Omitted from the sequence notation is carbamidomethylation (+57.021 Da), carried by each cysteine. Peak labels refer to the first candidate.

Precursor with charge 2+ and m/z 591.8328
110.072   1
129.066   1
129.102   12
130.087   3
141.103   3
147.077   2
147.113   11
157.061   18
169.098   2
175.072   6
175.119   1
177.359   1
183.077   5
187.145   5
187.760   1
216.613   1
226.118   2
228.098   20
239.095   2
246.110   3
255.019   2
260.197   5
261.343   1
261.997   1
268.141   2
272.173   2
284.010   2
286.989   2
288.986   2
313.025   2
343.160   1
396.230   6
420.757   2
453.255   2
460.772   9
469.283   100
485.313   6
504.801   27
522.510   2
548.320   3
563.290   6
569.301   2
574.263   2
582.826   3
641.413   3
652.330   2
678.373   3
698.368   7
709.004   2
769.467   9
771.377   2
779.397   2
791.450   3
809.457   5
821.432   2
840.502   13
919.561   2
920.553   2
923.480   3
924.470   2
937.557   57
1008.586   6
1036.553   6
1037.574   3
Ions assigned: 147.113 = y1, 260.197 = y2, 485.313 = y4, 641.413 = y5, 769.467 = y6, 840.502 = y7, 420.757 = y7++, 937.557 = y8, 469.283 = y8++, 1008.586 = y9, 504.801 = y9++, 548.320 = y10++, 175.072 = b2, 246.110 = b3, 343.160 = b4, 698.368 = b7, 923.480 = b9, 1036.553 = b10, 129.102 = y1-H2O, 130.087 = y1-NH3, 460.772 = y8-NH3++, 157.061 = b2-H2O, 228.098 = b3-H2O, 147.077 = a2, 582.826 = parent-H2O++, 141.103 = internal-AP-CO, 169.098 = internal-AP, 226.118 = internal-PQ, 453.255 = internal-PAQR, 678.373 = internal-PAQRPQ
Putative peptide: SSAPAQRPQLK [almost certain]
Mods: none; Molecular formula: C50H87N17O16; Monoisotopic mass: 1181.6517 Da; Matched intensity: 81%; Cleavages seen: 9 of 10; Protein's organism: Homo sapiens; Order taken from the database: P8-Q9

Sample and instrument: Species sampled: Homo sapiens. MS/MS fragmentation: HCD.